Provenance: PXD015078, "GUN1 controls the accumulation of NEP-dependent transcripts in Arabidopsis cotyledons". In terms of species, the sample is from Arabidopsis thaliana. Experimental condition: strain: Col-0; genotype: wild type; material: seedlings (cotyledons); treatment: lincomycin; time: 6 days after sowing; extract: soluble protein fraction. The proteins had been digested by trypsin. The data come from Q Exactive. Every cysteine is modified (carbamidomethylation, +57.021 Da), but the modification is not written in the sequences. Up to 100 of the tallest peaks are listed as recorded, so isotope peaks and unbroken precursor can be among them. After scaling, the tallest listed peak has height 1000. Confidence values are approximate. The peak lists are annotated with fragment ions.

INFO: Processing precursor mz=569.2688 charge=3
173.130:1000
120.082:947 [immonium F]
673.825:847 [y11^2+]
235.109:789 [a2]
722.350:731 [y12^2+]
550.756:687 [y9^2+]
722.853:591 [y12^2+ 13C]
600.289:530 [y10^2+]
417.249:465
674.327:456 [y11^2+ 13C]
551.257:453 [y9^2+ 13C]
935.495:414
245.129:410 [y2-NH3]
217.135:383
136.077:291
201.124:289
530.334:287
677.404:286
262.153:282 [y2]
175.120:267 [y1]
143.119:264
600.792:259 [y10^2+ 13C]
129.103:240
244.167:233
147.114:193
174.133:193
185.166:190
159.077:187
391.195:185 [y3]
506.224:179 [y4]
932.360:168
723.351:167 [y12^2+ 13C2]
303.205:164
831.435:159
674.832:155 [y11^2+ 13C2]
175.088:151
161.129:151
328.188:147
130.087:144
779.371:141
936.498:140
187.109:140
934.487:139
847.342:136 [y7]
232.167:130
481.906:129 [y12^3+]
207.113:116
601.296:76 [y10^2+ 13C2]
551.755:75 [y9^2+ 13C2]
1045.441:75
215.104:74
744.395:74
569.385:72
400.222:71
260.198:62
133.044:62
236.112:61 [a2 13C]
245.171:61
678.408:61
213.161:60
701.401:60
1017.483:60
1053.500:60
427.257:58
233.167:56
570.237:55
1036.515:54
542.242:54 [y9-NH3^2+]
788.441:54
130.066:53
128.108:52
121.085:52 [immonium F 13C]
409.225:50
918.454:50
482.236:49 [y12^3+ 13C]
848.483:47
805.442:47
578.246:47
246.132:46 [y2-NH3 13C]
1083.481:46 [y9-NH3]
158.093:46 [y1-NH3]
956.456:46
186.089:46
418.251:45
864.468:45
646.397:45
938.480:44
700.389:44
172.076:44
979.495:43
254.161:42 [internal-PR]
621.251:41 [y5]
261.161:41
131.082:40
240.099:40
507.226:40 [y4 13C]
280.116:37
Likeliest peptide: DFPFVPRPEDDESR (prob. 0.99)
Calculated mass: 1704.7744 Da; Error: +6.0 ppm; Bond coverage: 10 of 13; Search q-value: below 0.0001; Organism: Arabidopsis thaliana; Precursor neutral mass: 1704.785 Da; Order not fixed by the main ion series: D1-F2, P6-R7, P8-E9